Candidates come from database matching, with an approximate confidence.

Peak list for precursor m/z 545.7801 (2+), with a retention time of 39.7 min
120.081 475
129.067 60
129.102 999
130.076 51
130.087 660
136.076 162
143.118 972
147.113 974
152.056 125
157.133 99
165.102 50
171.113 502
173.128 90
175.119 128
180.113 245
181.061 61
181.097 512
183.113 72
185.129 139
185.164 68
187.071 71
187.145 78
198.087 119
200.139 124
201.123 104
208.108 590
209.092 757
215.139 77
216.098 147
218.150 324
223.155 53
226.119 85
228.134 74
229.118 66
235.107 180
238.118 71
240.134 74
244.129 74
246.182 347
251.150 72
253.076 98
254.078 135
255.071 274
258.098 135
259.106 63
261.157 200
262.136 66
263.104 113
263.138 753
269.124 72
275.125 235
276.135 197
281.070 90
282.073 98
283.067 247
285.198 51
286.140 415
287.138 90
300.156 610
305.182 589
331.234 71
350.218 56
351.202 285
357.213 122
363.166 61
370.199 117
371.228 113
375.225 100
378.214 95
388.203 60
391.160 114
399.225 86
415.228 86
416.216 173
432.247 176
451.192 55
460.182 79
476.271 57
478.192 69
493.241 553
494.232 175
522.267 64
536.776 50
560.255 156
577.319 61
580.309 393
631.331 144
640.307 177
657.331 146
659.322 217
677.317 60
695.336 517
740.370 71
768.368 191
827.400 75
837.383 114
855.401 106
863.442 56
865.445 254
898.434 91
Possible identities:
- QPGLDFQSAK, 0.99
Theoretical neutral mass: 1089.5455 Da
Share of listed intensity explained: 44%
Bond coverage: 6 of 9
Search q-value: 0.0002
Protein match: Protein translocase subunit SecY (secY, B4F1K4)
Protein positions: 4-13
Protein's organism: Proteus mirabilis
Ion assignments: 147.113 (y(1)), 218.150 (y(2)), 305.182 (y(3)), 580.309 (y(5)), 695.336 (y(6)), 865.445 (y(8)), 226.119 (b(2)), 129.102 (y(1)-H2O), 130.087 (y(1)-NH3), 200.139 (y(2)-H2O), 201.123 (y(2)-NH3), 415.228 (y(4)-H2O), 416.216 (y(4)-NH3), 208.108 (b(2)-H2O), 209.092 (b(2)-NH3), 378.214 (b(4)-H2O), 493.241 (b(5)-H2O), 640.307 (b(6)-H2O), 768.368 (b(7)-H2O), 855.401 (b(8)-H2O), 536.776 (parent-H2O++), 286.140 (internal GLD), 363.166 (internal FQS), 391.160 (internal DFQ), 478.192 (internal DFQS), 120.081 (imm. F)
Another precursor seems to contribute: HHIDGVIATNTTLDK [z=3] - 275.125 (b(2)), 375.225 (y(3)), 476.271 (y(4)), 560.255 (b(5)), 577.319 (y(5)), 659.322 (b(6)), 863.442 (y(8))

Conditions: Species listed for the study: Candida albicans and Proteus mirabilis HI4320. The sample: strain: HI4320; medium: KBM cell culture medium; treatment: none (unconditioned medium); time: 5 h. Proteolytic enzyme: trypsin. Which instrument? Q Exactive HF.